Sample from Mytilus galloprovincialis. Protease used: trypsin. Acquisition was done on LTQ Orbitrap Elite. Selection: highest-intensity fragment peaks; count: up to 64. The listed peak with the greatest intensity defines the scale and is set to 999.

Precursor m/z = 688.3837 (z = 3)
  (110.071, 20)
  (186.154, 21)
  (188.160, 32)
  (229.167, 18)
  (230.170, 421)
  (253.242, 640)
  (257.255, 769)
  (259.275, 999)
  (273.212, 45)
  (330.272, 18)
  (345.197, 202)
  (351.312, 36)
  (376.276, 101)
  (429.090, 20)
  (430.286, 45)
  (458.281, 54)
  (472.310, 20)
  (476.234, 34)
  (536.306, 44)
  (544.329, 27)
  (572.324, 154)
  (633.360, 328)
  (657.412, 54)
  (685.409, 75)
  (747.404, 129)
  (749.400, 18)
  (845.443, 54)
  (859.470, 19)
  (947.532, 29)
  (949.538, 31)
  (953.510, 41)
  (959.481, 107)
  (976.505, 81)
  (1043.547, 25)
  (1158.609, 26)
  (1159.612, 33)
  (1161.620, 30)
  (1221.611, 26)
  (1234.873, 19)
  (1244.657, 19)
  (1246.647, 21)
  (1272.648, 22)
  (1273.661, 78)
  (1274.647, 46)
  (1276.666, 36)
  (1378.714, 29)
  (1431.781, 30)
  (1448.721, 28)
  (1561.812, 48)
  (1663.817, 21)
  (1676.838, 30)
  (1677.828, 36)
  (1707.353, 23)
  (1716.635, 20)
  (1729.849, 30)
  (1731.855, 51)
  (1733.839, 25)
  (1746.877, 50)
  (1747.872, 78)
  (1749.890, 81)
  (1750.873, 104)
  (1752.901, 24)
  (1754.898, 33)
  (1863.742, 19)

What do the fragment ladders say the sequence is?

Precursor m/z 688.3837 at 3+ works out to 2062.129 Da neutral mass.

Start at 19.018 (water plus a proton) and follow the y series from the C-terminus:
y1 376.276: +357.258 = K(+229.16)
y2 536.306: +160.030 = C(+57.02)
y3 633.360: +97.054 = P
y4 747.404: +114.044 = N
Whole peptide (MH+) minus the last y ion: 1315.73 = a stretch of undetermined residues

The b ladder begins at 1.007 (a proton) and is read from the N-terminus:
b1 345.197: +344.190 = D with the terminal +229.16
b2 458.281: +113.084 = L/I
b3 572.324: +114.043 = N
b4 685.409: +113.085 = L/I
b5 845.443: +160.034 = C(+57.02)
b6 959.481: +114.038 = N

Between the cleavages of b 959.481 and y 747.404, by the precursor mass: 357.26 = K(+229.16)

Match: (+229.16)-DINLC(+57.02)NK(+229.16)NPC(+57.02)K(+229.16), calculated mass 2062.127 Da. These steps cannot tell L from I.

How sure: 0.99
Identified fragments: 376.276 (y1+), 536.306 (y2+), 633.360 (y3+), 747.404 (y4+), 345.197 (b1+), 458.281 (b2+), 572.324 (b3+), 685.409 (b4+), 845.443 (b5+), 959.481 (b6+), 430.286 (a2+), 544.329 (a3+), 657.412 (a4+), 230.170 (cleaved tag)